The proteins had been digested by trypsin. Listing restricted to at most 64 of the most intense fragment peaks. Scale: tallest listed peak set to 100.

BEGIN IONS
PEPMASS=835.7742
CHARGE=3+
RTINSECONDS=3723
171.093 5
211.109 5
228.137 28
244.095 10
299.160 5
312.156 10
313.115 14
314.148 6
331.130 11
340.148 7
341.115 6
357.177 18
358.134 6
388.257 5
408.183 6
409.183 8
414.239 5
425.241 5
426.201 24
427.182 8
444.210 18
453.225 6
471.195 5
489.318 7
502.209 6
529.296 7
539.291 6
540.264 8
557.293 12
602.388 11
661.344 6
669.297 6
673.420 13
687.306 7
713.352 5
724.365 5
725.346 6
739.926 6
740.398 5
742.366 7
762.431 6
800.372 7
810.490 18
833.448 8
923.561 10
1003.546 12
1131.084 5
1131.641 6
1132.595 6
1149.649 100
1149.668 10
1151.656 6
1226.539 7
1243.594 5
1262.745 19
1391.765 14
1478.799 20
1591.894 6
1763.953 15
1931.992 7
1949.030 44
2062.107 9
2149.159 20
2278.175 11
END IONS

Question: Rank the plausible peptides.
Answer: INESIGQGDLSELPELHALTAGLK [99%]

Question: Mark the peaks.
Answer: b2-NH3 = 211.109 | b2 = 228.137 | int(NE) = 244.095 | int(NES-H2O) = 313.115 | int(NES) = 331.130 | b3-NH3 = 340.148 | b3 = 357.177 | int(GQGD) = 358.134 | y4 = 388.257 | b4-H2O = 426.201 | b4-NH3 = 427.182 | b4 = 444.210 | y5 = 489.318 | a5 = 529.296 | b5-H2O = 539.291 | b5-NH3 = 540.264 | b5 = 557.293 | y6 = 602.388 | y7 = 673.420 | b7-H2O = 724.365 | b7-NH3 = 725.346 | y14++ = 739.926 | b7 = 742.366 | y8 = 810.490 | y9 = 923.561 | y22-NH3++ = 1131.084 | y11-H2O = 1131.641 | y11-NH3 = 1132.595 | y11 = 1149.668 | b12-NH3 = 1226.539 | b12 = 1243.594 | y12 = 1262.745 | y13 = 1391.765 | y14 = 1478.799 | y15 = 1591.894 | y17 = 1763.953 | y19-NH3 = 1931.992 | y19 = 1949.030 | y20 = 2062.107 | y21 = 2149.159 | y22 = 2278.175

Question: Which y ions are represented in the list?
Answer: y4, y5, y6, y7, y8, y9, y11, y12, y13, y14, y15, y17, y19, y20, y21 and y22.

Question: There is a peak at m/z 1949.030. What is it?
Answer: The signal at m/z 1949.030 corresponds to y19, namely the last 19 residues (GQGDLSELPELHALTAGLK), charge 1+.

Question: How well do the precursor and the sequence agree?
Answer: The m/z calculates to 835.7780, so the error is -4.6 ppm.

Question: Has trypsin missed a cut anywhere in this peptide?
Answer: None.